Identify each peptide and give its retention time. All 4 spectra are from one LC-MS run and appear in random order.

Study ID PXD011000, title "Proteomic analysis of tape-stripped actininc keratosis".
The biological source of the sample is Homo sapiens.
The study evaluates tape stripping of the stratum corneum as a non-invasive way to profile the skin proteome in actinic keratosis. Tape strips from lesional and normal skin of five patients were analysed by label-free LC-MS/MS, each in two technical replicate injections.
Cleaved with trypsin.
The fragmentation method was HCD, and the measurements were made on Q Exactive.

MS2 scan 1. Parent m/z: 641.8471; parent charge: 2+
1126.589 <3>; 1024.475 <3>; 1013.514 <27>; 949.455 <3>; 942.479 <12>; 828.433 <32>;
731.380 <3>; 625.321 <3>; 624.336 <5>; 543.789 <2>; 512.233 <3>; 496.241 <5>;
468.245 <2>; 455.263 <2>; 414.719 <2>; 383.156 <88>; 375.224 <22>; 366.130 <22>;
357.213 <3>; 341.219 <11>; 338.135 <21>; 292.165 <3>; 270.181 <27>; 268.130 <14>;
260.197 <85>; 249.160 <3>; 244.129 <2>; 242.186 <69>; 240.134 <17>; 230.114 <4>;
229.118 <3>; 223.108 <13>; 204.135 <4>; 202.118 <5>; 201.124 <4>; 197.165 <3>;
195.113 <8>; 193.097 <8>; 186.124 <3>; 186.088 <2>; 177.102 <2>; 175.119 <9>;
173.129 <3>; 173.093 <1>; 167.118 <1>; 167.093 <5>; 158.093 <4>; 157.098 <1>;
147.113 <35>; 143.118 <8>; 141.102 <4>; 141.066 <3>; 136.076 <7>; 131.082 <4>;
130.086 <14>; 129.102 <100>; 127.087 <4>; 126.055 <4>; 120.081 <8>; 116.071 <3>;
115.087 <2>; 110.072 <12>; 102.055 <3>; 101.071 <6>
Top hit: (+57.02)-VLANPGNSQVAR
P(correct): 90%
Interpreted peaks: y1+ 175.12 | y7+ 731.38 | y8+ 828.43 | y8++ 414.72 | y9+ 942.48 | y10+ 1013.51 | y11+ 1126.59 | b1+ 157.10 | b2+ 270.18 | b3+ 341.22 | b4+ 455.26 | y1-NH3+ 158.09 | a1+ 129.10 | a2+ 242.19 | immonium Q 101.07
Recorded at 54.9 min

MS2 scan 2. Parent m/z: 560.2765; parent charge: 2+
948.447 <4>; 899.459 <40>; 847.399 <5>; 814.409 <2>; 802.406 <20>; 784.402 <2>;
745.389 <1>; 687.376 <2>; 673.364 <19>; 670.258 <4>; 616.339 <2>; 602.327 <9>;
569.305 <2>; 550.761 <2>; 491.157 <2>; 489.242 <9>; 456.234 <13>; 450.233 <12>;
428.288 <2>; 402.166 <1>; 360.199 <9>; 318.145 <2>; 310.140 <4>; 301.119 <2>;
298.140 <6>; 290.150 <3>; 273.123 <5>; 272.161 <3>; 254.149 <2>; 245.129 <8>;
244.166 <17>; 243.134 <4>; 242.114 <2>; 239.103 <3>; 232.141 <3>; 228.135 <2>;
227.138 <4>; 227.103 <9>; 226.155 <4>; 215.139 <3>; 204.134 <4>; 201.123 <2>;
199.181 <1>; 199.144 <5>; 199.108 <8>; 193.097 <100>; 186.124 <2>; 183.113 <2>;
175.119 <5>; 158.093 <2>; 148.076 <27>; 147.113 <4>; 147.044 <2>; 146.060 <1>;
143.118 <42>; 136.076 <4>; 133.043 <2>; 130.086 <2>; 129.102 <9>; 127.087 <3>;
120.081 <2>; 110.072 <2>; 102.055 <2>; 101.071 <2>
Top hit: (+57.02)-YPEALEQGR
P(correct): 85%
Interpreted peaks: y1+ 175.12 | y2+ 232.14 | y3+ 360.20 | y4+ 489.24 | y5+ 602.33 | y6+ 673.36 | y7+ 802.41 | y8+ 899.46 | y8++ 450.23 | b2+ 318.15 | y1-NH3+ 158.09 | y7-H2O+ 784.40 | a1+ 193.10 | a2+ 290.15 | PE-CO internal 199.11 | LE-CO internal 215.14 | PE internal 227.10 | LE internal 243.13 | PEA internal 298.14 | immonium Q 101.07 | immonium E 102.06 | immonium Y 136.08
Recorded at 57.6 min

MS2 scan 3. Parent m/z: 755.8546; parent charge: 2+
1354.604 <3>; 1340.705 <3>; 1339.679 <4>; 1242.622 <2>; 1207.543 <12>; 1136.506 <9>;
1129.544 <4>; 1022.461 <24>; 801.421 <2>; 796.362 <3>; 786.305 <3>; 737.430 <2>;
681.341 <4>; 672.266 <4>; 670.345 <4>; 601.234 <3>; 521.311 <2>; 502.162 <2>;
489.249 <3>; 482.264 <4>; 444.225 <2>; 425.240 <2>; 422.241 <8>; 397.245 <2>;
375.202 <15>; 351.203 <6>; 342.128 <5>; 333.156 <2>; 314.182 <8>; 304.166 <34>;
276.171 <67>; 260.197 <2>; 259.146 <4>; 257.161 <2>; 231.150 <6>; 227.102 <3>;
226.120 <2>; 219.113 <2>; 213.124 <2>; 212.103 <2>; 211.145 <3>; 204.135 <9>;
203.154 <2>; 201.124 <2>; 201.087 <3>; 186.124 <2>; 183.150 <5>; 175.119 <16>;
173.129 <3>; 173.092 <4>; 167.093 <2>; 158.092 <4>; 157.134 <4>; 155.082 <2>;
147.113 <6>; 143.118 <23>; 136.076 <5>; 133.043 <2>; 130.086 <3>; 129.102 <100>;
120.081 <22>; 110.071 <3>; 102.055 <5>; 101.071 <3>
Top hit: (+57.02)-VFANPEDC(+57.02)VAFGK
P(correct): 90%
Interpreted peaks: y1+ 147.11 | y2+ 204.14 | y3+ 351.20 | y4+ 422.24 | y5+ 521.31 | y6+ 681.34 | y7+ 796.36 | y9+ 1022.46 | y10+ 1136.51 | y11+ 1207.54 | y12+ 1354.60 | b2+ 304.17 | b3+ 375.20 | b4+ 489.25 | y1-NH3+ 130.09 | y2-H2O+ 186.12 | a1+ 129.10 | a2+ 276.17 | NP internal 212.10 | FA internal 219.11 | PE internal 227.10 | FAN internal 333.16 | PED internal 342.13 | PEDC(+57.02) internal 502.16 | PEDC(+57.02)VA internal 672.27 | immonium E 102.06 | immonium F 120.08 | immonium C(cam) 133.04
Recorded at 90.1 min

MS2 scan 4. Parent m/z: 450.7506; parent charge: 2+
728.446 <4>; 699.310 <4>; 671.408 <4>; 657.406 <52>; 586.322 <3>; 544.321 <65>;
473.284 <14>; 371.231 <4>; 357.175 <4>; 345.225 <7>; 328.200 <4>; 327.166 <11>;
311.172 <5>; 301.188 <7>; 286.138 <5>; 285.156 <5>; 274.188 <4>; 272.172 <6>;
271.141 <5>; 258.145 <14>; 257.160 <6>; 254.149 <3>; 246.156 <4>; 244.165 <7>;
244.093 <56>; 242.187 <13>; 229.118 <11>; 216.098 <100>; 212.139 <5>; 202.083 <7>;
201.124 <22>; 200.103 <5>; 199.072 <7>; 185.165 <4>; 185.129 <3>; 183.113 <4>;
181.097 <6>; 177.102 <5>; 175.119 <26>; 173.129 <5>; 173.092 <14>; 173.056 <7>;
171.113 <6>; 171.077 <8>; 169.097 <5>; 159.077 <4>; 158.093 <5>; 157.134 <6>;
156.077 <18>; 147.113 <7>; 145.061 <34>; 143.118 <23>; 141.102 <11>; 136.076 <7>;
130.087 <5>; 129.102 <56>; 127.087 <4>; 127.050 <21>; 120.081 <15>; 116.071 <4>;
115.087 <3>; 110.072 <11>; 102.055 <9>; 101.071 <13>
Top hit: (+57.02)-DAIAQAVR
P(correct): 85%
Interpreted peaks: y1+ 175.12 | y2+ 274.19 | y3+ 345.23 | y4+ 473.28 | y5+ 544.32 | y6+ 657.41 | y7+ 728.45 | b1+ 173.06 | b2+ 244.09 | b3+ 357.18 | y1-NH3+ 158.09 | y2-NH3+ 257.16 | y3-NH3+ 328.20 | a1+ 145.06 | a2+ 216.10 | AV-CO internal 143.12 | AI-CO internal 157.13 | AV internal 171.11 | AI internal 185.13 | AQ internal 200.10 | AQA internal 271.14 | immonium Q 101.07
Recorded at 59.5 min